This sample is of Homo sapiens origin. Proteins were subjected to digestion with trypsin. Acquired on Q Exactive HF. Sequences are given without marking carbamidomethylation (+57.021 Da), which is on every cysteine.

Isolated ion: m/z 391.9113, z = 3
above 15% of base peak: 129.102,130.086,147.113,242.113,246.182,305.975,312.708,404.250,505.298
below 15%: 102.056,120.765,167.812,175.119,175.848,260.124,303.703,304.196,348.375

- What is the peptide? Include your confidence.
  {"KKLGELTGTVK": "very high, 99%"}

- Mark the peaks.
  129.102: b2^2+
147.113: y1
505.298: y5
404.250: y4
130.086: y1-NH3
246.182: y2
242.113: TGT-H2O internal
260.124: TGT internal
102.056: immonium E

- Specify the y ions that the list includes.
  y1, y2, y4 and y5.

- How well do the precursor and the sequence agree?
  Calculated m/z: 391.9116; error: -0.7 ppm.